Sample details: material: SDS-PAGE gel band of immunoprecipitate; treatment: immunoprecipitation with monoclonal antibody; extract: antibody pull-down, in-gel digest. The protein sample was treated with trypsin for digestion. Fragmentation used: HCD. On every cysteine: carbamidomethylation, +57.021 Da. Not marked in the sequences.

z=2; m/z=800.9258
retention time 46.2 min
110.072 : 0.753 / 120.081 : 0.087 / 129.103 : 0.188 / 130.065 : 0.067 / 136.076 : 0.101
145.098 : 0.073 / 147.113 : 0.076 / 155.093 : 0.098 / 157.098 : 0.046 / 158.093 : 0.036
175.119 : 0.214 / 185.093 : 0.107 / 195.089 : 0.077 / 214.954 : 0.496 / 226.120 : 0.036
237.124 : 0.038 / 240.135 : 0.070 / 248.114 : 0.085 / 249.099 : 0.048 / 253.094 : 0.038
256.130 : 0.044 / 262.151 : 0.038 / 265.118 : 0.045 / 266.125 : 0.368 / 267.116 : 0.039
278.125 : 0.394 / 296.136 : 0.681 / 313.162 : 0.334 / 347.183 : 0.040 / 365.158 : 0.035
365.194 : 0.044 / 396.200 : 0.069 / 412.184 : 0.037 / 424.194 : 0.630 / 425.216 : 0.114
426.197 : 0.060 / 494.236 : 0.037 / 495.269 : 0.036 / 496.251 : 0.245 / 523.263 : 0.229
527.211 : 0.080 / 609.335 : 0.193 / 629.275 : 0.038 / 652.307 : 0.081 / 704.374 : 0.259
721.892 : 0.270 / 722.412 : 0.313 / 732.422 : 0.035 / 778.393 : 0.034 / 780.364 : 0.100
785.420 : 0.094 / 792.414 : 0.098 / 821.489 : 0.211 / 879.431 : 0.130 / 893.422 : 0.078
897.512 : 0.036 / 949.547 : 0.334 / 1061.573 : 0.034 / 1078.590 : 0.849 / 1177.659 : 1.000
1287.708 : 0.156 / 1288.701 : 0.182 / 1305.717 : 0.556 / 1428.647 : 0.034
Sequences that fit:
#1 SAHQVEQVLLAYSR 99%
Molecular formula: C70H113N21O22; Explained intensity: 71%; Cleavages seen: 12 of 13; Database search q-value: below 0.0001; Stretches of unproven order: S1-A2
Identified fragments: 110.072 immonium H; 136.076 immonium Y; 158.093 y1-NH3+; 175.119 y1+; 262.151 y2+; 266.125 internal HQ; 278.125 b3-H2O+; 296.136 b3+; 365.194 internal HQV; 396.200 a4+; 424.194 b4+; 425.216 y3+; 494.236 internal HQVE; 495.269 a5+; 496.251 y4+; 523.263 b5+; 609.335 y5+; 652.307 b6+; 721.892 y12++; 780.364 b7+; 792.414 p-NH3++; 821.489 y7+; 879.431 b8+; 949.547 y8+; 1078.590 y9+; 1177.659 y10+; 1287.708 y11-H2O+; 1288.701 y11-NH3+; 1305.717 y11+